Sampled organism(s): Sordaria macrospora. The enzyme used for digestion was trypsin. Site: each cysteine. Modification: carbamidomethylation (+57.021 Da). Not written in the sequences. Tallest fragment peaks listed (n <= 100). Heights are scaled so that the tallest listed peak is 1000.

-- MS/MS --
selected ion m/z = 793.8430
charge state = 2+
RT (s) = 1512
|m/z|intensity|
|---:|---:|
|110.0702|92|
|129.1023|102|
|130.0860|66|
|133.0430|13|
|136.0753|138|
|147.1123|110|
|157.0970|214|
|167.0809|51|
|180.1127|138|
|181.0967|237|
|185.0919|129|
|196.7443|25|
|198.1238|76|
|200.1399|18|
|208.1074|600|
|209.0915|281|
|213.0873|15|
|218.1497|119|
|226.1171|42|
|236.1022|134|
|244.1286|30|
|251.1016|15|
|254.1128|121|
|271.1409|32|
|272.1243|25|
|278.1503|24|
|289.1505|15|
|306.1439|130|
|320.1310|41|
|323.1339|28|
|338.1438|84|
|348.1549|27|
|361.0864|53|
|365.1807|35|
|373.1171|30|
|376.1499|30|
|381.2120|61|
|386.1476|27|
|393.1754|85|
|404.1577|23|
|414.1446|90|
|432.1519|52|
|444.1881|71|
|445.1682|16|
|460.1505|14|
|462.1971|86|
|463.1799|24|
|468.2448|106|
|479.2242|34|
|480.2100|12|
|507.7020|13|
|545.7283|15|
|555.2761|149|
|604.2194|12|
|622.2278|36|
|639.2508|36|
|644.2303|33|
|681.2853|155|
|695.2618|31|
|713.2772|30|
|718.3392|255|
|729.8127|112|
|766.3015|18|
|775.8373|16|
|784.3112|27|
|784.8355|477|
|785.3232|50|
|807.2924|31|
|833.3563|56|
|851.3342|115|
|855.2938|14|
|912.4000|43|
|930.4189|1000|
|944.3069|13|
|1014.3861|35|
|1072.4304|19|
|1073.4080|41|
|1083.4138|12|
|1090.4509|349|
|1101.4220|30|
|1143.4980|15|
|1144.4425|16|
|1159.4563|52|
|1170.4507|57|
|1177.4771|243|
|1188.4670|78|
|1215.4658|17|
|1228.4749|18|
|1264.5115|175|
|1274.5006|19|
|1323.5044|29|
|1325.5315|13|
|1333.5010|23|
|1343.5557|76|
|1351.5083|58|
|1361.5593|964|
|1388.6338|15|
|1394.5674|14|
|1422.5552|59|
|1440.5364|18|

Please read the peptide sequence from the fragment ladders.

Precursor m/z 793.8430 at 2+ works out to 1585.671 Da neutral mass.

y series from the C-terminal end, starting value H2O + H+ (19.018):
y1 147.1123: +128.0945 = K
y2 218.1497: +71.0374 = A
y3 381.2120: +163.0623 = Y
y4 468.2448: +87.0328 = S
y5 555.2761: +87.0313 = S
y6 718.3392: +163.0631 = Y
y8 930.4189: +212.0797 = a gap that could be D + P
y9 1090.4509: +160.0320 = C(+57.02)
y10 1177.4771: +87.0262 = S
y11 1264.5115: +87.0344 = S
y12 1361.5593: +97.0478 = P
Difference between MH+ and the last y ion: 225.12 = a gap that could be P + Q

So far the sequence reads {225.12}PSSC{212.0797}YSSYAK, with masses in place of the unread parts.

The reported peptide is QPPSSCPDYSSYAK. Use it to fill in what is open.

225.12 = QP (calculated 225.111)
212.0797 = PD (calculated 212.080)
Whole peptide: calculated 1585.672 Da, measured 1585.671.

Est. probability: 99%
Fragment ions: y1 147.1123 | y2 218.1497 | y3 381.2120 | y4 468.2448 | y5 555.2761 | y6 718.3392 | y8 930.4189 | y9 1090.4509 | y9++ 545.7283 | y10 1177.4771 | y11 1264.5115 | y12 1361.5593 | y12++ 681.2853 | y13++ 729.8127 | b2 226.1171 | y1-H2O 129.1023 | y1-NH3 130.0860 | y2-H2O 200.1399 | y8-H2O 912.4000 | y9-H2O 1072.4304 | y12-H2O 1343.5557 | b2-H2O 208.1074 | b2-NH3 209.0915 | b3-NH3 306.1439 | b4-NH3 393.1754 | b5-H2O 479.2242 | b5-NH3 480.2100 | b6-H2O 639.2508 | b8-H2O 851.3342 | b10-H2O 1101.4220 | b11-H2O 1188.4670 | b13-H2O 1422.5552 | a2 198.1238 | p-H2O++ 784.8355 | p-NH3++ 785.3232 | int. PS-CO 157.0970 | int. PS-H2O 167.0809 | int. PS 185.0919 | int. PD 213.0873 | int. YS 251.1016 | int. PSS-H2O 254.1128 | int. PSS 272.1243 | int. CPD 373.1171 | int. PDY 376.1499 | int. PSSC 432.1519 | int. SCPD 460.1505 | int. PDYS 463.1799 | int. PSSCPD 644.2303 | int. PDYSSY 713.2772 | imm C(cam) 133.0430 | imm Y 136.0753